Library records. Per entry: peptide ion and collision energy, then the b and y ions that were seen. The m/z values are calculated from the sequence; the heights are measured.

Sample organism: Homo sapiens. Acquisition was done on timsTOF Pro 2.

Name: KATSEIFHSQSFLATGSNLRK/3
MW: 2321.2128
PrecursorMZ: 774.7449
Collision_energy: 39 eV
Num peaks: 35
301.187 505 b3
388.219 635 b4
457.740 380 b8^2
480.285 635 y9^2
530.341 114 y4
565.285 434 b10^2
597.336 640 y11^2
608.801 999 b11^2
617.373 402 y5
630.346 342 b6
661.365 494 y12^2
674.394 505 y6
682.336 538 b12^2
704.881 348 y13^2
738.878 413 b13^2
773.410 423 y14^2
774.396 163 b14^2
775.442 293 y7
777.414 250 b7
824.920 152 b15^2
846.479 337 y8
846.944 516 y15^2
896.947 413 b17^2
914.473 255 b8
959.563 418 y9
1001.505 423 b9
1011.524 342 y18^2
1062.048 440 y19^2
1088.561 570 b20^2
1097.566 364 y20^2
1106.632 201 y10
1193.664 375 y11
1321.722 195 y12
1408.754 185 y13
1476.748 49 b13

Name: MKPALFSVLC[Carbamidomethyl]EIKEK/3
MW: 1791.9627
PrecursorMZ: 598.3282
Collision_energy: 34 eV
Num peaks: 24
276.155 452 y2
404.250 547 y3
460.250 608 y7^2
509.784 756 y8^2
517.334 591 y4
541.317 391 b5
626.834 791 y10^2
646.377 678 y5
683.376 817 y11^2
688.385 191 b6
695.367 712 b12^2
718.895 999 y12^2
767.421 678 y13^2
775.417 452 b7
806.408 652 y6
874.486 799 b8
919.492 426 y7
987.570 495 b9
1018.560 730 y8
1105.592 165 y9
1147.600 487 b10
1252.661 930 y10
1365.745 261 y11
1436.782 513 y12

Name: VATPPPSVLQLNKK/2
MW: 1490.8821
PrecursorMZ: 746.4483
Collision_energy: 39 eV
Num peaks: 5
563.319 591 b6
743.477 436 y6
1026.631 999 y9
1123.683 633 y10
1220.736 408 y11

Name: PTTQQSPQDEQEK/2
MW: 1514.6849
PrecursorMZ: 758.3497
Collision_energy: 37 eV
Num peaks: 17
428.214 935 b4
533.257 999 y4
556.273 730 b5
643.305 204 b6
648.284 687 y5
740.357 935 b7
776.342 838 y6
868.416 559 b8
873.395 806 y7
960.427 817 y8
983.443 537 b9
1088.485 719 y9
1112.485 215 b10
1216.544 516 y10
1317.592 537 y11
1369.587 505 b12
1418.639 559 y12

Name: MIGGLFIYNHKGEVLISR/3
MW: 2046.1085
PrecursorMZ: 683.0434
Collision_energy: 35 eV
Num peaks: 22
262.151 529 y2
302.153 250 b3
359.175 511 b4
375.235 558 y3
451.277 314 y8^2
472.259 465 b5
576.828 906 y10^2
587.388 203 y5
658.359 378 y11^2
714.902 935 y12^2
716.430 343 y6
773.452 465 y7
788.436 633 y13^2
873.489 581 y15^2
893.490 453 b16^2
901.547 534 y8
901.999 999 y16^2
958.541 895 y17^2
1038.605 186 y9
1152.648 267 y10
1315.712 122 y11
1428.796 157 y12

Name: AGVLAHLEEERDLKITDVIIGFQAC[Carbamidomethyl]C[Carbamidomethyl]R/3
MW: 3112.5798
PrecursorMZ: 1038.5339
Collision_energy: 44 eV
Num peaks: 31
341.218 522 b4
412.255 400 b5
495.180 546 y3
549.314 553 b6
660.831 999 b12^2
694.276 622 y5
720.342 361 y12^2
791.441 307 b8
837.962 69 b15^2
841.344 476 y6
888.486 392 b16^2
898.366 438 y7
920.484 453 b9
946.000 177 b17^2
954.987 577 y16^2
995.534 638 b18^2
1011.450 507 y8
1052.076 492 b19^2
1108.618 891 b20^2
1124.534 361 y9
1137.129 592 b21^2
1162.080 461 y19^2
1210.663 500 b22^2
1223.602 438 y10
1226.602 507 y20^2
1310.211 415 b24^2
1320.654 415 b12
1338.629 200 y11
1351.673 738 y22^2
1433.738 77 b13
1552.761 323 y13

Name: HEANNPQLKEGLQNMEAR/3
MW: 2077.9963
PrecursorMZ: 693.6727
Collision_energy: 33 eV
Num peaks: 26
267.109 651 b2
338.146 573 b3
375.199 728 y3
396.175 558 b7^2
452.189 751 b4
452.717 782 b8^2
566.232 503 b5
581.286 666 b10^2
588.296 651 y10^2
620.282 751 y5
644.838 759 y11^2
663.284 403 b6
730.368 573 b13^2
748.341 589 y6
757.393 736 y13^2
791.343 999 b7
871.436 627 y15^2
904.427 372 b8
906.955 581 y16^2
917.431 287 b16^2
918.446 689 y8
971.476 674 y17^2
1047.489 418 y9
1175.584 457 y10
1288.668 163 y11
1331.670 472 b12

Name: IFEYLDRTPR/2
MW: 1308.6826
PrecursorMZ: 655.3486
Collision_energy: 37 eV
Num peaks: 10
373.219 551 y3
529.320 784 y4
553.266 999 b4
644.347 560 y5
757.432 971 y6
781.377 187 b6
937.478 672 b7
1049.537 560 y8
1135.578 355 b9
1196.606 205 y9

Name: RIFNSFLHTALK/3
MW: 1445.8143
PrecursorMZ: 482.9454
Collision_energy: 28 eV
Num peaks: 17
309.672 393 b5^2
331.234 508 y3
417.261 322 b3
432.282 584 y4
508.277 557 b8^2
531.304 273 b4
558.801 502 b9^2
569.341 426 y5
594.320 464 b10^2
618.336 737 b5
650.862 688 b11^2
682.425 371 y6
765.404 999 b6
829.493 268 y7
878.488 246 b7
916.525 60 y8
1030.568 218 y9

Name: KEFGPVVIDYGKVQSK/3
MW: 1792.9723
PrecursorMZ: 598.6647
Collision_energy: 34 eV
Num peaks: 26
362.203 687 y3
405.213 829 b3
405.229 595 y7^2
461.272 723 y4
462.235 539 b4
519.285 446 y9^2
559.287 617 b5
568.819 574 y10^2
589.367 340 y5
646.388 361 y6
658.356 645 b6
667.361 397 b12^2
695.390 602 y13^2
757.424 999 b7
768.925 482 y14^2
780.925 708 b14^2
809.452 864 y7
833.446 383 y15^2
870.508 390 b8
924.479 475 y8
985.535 64 b9
1037.563 333 y9
1136.631 794 y10
1235.699 404 y11
1333.715 361 b12
1389.774 149 y13

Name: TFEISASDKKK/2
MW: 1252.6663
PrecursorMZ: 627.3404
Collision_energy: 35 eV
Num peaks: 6
403.303 880 y3
649.319 500 b6
763.431 440 y7
876.515 999 y8
979.473 619 b9
1005.557 274 y9